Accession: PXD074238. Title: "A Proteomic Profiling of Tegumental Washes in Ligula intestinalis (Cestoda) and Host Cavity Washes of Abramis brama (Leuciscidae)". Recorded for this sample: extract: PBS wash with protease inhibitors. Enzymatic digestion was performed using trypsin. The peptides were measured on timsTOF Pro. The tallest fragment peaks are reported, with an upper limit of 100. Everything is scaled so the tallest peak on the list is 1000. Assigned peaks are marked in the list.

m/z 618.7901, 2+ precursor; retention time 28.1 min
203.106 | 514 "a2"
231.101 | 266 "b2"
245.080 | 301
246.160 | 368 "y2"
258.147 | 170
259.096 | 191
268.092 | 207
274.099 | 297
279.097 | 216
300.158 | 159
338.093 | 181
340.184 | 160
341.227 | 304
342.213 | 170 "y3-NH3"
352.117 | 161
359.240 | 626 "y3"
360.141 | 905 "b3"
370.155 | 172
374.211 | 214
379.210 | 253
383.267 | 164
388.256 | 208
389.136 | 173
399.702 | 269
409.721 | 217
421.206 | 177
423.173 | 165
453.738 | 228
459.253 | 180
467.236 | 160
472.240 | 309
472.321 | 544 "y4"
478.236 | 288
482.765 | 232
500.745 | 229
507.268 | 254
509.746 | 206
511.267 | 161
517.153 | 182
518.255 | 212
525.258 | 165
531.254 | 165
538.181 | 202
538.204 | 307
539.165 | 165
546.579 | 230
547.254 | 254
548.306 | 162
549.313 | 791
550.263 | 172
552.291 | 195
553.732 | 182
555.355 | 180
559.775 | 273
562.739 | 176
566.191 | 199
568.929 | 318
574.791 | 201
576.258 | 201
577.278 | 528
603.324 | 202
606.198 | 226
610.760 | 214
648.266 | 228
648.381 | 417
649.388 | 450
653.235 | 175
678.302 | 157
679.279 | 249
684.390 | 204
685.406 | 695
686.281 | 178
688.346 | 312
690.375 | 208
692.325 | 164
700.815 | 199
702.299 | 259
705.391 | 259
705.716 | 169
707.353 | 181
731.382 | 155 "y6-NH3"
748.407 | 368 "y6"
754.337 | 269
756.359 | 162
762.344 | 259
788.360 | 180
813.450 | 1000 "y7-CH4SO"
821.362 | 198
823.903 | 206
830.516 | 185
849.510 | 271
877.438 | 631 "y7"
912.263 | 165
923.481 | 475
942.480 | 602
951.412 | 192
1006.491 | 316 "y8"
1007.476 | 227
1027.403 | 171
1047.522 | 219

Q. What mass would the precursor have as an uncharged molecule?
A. Neutral mass: 1235.566 Da; formula: (m/z − 1.00728) × 2.

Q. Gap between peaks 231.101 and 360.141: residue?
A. A gap of 129.040 fits glutamate (E), residue mass 129.043.

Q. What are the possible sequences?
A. {"TEEEEM(+15.99)ILAR": "near certain"}

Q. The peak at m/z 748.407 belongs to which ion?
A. Identity of m/z 748.407: y6 - the last 6 residues (EMILAR), charge 1+.

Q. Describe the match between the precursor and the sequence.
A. Theoretical m/z = 618.7925, thus error = -3.8 ppm.